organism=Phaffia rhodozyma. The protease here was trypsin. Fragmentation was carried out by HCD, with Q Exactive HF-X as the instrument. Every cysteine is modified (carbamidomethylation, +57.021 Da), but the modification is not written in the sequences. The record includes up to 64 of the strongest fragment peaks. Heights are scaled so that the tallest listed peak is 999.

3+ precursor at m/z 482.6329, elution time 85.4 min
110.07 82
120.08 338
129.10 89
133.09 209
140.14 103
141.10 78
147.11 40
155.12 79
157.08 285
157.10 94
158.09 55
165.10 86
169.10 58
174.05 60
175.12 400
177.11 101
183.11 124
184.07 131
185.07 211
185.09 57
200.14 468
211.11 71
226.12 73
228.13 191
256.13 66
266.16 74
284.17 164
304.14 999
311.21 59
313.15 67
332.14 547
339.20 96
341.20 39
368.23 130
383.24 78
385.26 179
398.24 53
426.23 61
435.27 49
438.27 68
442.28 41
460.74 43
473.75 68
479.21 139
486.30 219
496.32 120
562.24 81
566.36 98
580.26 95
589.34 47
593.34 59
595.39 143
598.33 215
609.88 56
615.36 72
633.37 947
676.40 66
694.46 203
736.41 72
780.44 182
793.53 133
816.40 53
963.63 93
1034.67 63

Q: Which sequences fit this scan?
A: NLSPAGLVVVIVHK
Match probability: 0.99
Other contenders: nothing close

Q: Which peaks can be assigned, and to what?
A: 110.07 [imm(H)], 129.10 [y1-H2O+], 147.11 [y1+], 200.14 [a2+], 211.11 [b2-NH3+], 226.12 [int. PAG], 228.13 [b2+], 256.13 [int. SPA], 266.16 [y2-H2O+], 284.17 [y2+], 313.15 [int. SPAG], 339.20 [int. PAGL], 383.24 [y3+], 438.27 [int. PAGLV], 496.32 [y4+], 566.36 [y11++], 595.39 [y5+], 609.88 [y12++], 694.46 [y6+], 793.53 [y7+], 963.63 [y9+], 1034.67 [y10+]

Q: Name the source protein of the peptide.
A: phosphoserine transaminase (A0A0F7SVW7), residues 228 to 241.